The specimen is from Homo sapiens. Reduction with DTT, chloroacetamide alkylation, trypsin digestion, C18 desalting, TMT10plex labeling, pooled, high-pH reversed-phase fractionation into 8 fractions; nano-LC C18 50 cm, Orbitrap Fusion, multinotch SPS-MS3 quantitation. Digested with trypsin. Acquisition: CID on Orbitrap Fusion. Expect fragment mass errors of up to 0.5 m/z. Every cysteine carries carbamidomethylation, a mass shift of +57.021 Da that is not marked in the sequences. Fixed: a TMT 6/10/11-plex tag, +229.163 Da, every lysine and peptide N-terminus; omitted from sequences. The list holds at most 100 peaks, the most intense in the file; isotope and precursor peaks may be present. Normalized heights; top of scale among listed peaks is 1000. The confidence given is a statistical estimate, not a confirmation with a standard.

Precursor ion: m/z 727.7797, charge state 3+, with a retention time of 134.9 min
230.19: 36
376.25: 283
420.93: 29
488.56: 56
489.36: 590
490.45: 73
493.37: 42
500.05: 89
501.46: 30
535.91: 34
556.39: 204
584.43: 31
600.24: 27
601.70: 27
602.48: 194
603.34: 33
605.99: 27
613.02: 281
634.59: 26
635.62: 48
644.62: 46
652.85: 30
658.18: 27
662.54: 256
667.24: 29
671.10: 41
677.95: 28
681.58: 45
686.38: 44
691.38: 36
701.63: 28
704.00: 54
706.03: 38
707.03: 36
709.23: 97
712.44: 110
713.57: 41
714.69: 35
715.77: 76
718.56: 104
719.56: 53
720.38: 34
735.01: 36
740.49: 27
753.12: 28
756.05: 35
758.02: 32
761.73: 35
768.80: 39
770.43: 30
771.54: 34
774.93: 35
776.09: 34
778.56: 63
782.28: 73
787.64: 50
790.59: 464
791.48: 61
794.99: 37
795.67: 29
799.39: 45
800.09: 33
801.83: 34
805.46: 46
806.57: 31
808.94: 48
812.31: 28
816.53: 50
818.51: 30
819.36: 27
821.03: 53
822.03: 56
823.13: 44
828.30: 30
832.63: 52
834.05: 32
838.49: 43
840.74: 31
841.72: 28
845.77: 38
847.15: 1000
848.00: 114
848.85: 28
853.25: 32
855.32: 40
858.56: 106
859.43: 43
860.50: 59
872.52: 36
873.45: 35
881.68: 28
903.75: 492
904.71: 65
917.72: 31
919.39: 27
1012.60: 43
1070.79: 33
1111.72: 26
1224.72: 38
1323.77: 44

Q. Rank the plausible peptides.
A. THMLTNAILVQQIIK (near certain)

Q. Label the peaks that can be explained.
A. 376.25: y1, 489.36: y2, 490.45: y2 iso1, 500.05: b7^2, 535.91: y7^2, 556.39: b8^2, 602.48: y3, 603.34: y3 iso1, 613.02: b9^2, 662.54: b10^2, 712.44: b4, 790.59: b12^2, 847.15: b13^2, 858.56: y5, 859.43: y5 iso1, 903.75: b14^2, 1070.79: y7, 1224.72: b9, 1323.77: b10

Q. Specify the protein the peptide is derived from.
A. Testis-expressed protein 10 (TEX10, Q9NXF1), residues 875 to 889.